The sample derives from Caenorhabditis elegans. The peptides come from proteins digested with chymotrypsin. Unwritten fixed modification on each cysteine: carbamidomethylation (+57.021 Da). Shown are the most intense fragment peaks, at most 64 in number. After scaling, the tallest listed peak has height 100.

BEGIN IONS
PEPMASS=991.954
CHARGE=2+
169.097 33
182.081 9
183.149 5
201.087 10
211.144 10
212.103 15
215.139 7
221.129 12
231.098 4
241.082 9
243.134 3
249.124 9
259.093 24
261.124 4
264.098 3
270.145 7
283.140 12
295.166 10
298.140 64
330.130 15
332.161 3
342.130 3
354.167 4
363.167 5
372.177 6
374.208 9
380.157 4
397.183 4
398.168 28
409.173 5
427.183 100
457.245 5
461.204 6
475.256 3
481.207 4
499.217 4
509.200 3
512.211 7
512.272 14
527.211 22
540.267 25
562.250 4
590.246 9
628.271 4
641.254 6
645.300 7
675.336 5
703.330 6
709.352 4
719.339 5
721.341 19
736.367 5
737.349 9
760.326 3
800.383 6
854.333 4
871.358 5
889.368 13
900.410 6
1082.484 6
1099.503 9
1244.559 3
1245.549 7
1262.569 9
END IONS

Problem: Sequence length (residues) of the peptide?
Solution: Its length is 17 residues.

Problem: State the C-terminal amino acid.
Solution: Y (tyrosine).

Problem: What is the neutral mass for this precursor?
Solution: That works out to 1981.893 Da: (m/z − 1.00728) × 2.

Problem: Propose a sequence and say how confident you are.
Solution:
  TFNPNADEPLYPAEEIY | very high

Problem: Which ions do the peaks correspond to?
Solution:
y1: 182.081
a2: 221.129
b2: 249.124
y2: 295.166
b3: 363.167
b6-NH3: 628.271
b6: 645.300
y6-H2O: 703.330
y6: 721.341
b7: 760.326
b8-H2O: 871.358
b8: 889.368
b10-NH3: 1082.484
b10: 1099.503
b11-H2O: 1244.559
b11-NH3: 1245.549
b11: 1262.569

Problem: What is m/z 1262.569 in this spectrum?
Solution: m/z 1262.569 corresponds to b11, i.e. the first 11 residues (TFNPNADEPLY), charge 1+.

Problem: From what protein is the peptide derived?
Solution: Probable methylcrotonoyl-CoA carboxylase beta chain, mitochondrial (mccc-2, P34385), residues 347 to 363.